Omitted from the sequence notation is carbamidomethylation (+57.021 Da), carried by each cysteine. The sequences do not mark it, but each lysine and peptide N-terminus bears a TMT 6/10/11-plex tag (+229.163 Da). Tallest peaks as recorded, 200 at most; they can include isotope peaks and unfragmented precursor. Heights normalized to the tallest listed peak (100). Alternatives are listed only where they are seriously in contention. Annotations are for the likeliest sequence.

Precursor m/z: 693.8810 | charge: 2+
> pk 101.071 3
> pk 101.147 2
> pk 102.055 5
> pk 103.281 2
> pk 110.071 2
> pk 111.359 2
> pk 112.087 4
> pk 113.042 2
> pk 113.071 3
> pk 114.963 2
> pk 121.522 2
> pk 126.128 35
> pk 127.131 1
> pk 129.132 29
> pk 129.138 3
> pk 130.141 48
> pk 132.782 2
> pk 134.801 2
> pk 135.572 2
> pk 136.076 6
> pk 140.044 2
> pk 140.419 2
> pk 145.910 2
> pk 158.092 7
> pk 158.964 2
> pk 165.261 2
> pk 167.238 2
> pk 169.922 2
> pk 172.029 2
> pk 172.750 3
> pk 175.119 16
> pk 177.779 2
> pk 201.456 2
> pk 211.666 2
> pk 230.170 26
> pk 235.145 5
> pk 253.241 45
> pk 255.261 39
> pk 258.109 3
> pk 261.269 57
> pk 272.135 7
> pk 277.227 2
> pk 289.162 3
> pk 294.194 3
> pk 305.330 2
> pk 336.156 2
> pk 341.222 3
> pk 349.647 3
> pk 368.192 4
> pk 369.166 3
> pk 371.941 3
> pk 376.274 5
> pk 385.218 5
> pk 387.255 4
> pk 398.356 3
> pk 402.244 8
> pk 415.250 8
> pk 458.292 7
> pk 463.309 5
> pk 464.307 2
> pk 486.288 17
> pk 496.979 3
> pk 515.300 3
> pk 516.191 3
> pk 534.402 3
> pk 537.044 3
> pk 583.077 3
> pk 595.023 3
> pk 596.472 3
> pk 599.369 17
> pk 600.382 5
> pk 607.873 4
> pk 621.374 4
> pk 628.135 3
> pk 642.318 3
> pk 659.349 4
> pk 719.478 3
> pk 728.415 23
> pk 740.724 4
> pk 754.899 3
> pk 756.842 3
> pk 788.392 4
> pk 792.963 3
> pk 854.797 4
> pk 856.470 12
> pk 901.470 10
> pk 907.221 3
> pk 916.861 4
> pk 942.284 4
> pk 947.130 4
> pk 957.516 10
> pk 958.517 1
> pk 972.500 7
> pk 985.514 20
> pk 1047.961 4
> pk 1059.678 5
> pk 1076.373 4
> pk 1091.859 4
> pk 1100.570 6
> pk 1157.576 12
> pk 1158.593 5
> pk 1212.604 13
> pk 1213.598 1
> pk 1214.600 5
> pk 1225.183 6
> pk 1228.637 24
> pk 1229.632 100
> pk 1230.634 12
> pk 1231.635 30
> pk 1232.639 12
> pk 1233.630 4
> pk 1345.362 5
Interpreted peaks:
- immonium Q, 101.071
- immonium E, 102.055
- immonium R-NH3, 112.087
- reporter, 126.128
- reporter, 127.131
- reporter, 129.132
- reporter, 129.138
- reporter, 130.141
- y1-NH3, 158.092
- y1, 175.119
- cleaved tag, 230.170
- y2-NH3, 272.135
- y2, 289.162
- y3-NH3, 385.218
- a2, 387.255
- y3, 402.244
- b2, 415.250
- a3, 458.292
- b3, 486.288
- b4, 599.369
- y5-NH3, 642.318
- y5, 659.349
- b5, 728.415
- y6, 788.392
- b6, 856.470
- y7, 901.470
- a7, 957.516
- a7 M+1, 958.517
- y8, 972.500
- b7, 985.514
- y9, 1100.570
Interpretation: GQALEQELNR, 99%
Modified residues: only the fixed ones | Precursor error: +0.6 ppm | Share of listed intensity explained: 38% | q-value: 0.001 | Protein: Golgin subfamily B member 1 (MGAL_10B045670, A0A8B6HSS0) | Residues: 1499-1508 | Protein's organism: Mytilus galloprovincialis | Order not fixed by the main ion series: none

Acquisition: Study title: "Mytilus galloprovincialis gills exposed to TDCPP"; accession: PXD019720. Derived from Mytilus galloprovincialis. The sample: run type: fraction series; material: gills; mixed conditions: control, solvent control (acetone) and TDCPP 10 µg/L at 7 and 28 days; extract: high pH reversed-phase peptide fraction; fraction: fraction 2. Protease used: trypsin. The measurements were made on LTQ Orbitrap Elite.